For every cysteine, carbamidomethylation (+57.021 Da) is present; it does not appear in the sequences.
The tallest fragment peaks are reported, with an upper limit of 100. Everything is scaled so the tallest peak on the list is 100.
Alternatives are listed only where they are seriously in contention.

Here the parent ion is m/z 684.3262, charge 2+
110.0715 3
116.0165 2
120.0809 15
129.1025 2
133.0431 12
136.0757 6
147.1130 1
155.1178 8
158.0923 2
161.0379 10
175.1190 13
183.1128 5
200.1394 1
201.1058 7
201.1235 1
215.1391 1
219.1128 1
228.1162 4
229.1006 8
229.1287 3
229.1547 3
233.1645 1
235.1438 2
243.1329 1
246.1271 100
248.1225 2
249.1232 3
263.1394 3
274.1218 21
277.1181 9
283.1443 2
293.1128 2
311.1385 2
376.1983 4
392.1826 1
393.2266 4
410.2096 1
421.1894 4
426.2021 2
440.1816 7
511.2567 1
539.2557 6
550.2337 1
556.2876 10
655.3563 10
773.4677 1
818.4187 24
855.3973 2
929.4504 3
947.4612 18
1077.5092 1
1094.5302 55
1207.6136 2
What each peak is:
| m/z | ion |
|---|---|
| 120.0809 | imm(F) |
| 133.0431 | a1+ |
| 136.0757 | imm(Y) |
| 158.0923 | y1-NH3+ |
| 175.1190 | y1+ |
| 219.1128 | internal FA |
| 229.1287 | y2-NH3+ |
| 235.1438 | internal YV-CO |
| 246.1271 | a2+ |
| 249.1232 | internal FE-CO |
| 263.1394 | internal YV |
| 274.1218 | b2+ |
| 277.1181 | internal FE |
| 283.1443 | internal YF-CO |
| 293.1128 | internal EY |
| 311.1385 | internal YF |
| 376.1983 | y3-NH3+ |
| 392.1826 | internal EYV |
| 393.2266 | y3+ |
| 410.2096 | internal VYF |
| 421.1894 | b3+ |
| 426.2021 | internal YVY |
| 440.1816 | internal FEY |
| 539.2557 | y4-NH3+ |
| 550.2337 | b4+ |
| 556.2876 | y4+ |
| 655.3563 | y5+ |
| 818.4187 | y6+ |
| 929.4504 | y7-H2O+ |
| 947.4612 | y7+ |
| 1077.5092 | y8-NH3+ |
| 1094.5302 | y8+ |
| 1207.6136 | y9+ |
Interpretation: CIFEYVYFAR [99%]
Mods: only the fixed ones
Theoretical neutral mass: 1366.6380 Da
Observed mass: 1366.638 Da
Specificity: one end was not made by the enzyme
Residues whose order the peaks leave open: F8-A9

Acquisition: Species in the dataset: Spodoptera frugiperda and Trichoplusia ni. The sample: strain: Sf21; material: cells; extract: tryptic peptides, high pH reversed-phase prefractionated; method: MaxQuant Andromeda peak list, HCD FTMS. Digested with trypsin. Where isotope peaks gave a fragment's charge, it was converted to its singly charged m/z.